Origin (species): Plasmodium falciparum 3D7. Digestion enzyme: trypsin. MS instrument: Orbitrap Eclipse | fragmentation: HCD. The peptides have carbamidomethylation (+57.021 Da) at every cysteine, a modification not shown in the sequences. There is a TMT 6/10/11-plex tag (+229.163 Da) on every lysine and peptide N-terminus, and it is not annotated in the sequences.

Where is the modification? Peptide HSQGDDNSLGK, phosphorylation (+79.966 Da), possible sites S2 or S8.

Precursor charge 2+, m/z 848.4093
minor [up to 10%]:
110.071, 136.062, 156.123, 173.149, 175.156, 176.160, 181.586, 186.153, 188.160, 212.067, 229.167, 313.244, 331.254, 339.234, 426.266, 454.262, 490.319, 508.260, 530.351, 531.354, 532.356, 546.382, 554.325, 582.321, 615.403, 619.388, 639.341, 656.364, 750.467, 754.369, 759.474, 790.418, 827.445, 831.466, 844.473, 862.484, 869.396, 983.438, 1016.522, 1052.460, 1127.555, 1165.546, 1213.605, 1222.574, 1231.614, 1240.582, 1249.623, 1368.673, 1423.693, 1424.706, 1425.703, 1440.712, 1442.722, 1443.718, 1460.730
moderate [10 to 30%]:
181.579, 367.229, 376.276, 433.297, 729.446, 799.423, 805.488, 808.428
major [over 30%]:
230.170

Localized to S8: HSQGDDNS(+79.97)LGK. S8 accounts for b2 at 454.262, b5 at 754.369 and b6 at 869.396, which S2 cannot do.

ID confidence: firm
Fragment assignments: 376.276 [y1], 433.297 [y2], 546.382 [y3], 367.229 [b1], 454.262 [b2], 582.321 [b3], 639.341 [b4], 754.369 [b5], 869.396 [b6], 983.438 [b7], 615.403 [y4-H3PO4], 729.446 [y5-H3PO4], 844.473 [y6-H3PO4], 1016.522 [y8-H3PO4], 1231.614 [y10-H3PO4], 1052.460 [b8-H3PO4], 1165.546 [b9-H3PO4], 1222.574 [b10-H3PO4], 339.234 [a1], 426.266 [a2], 554.325 [a3], 799.423 [precursor-H3PO4(2+)], 110.071 [imm(H)], 230.170 [intact tag]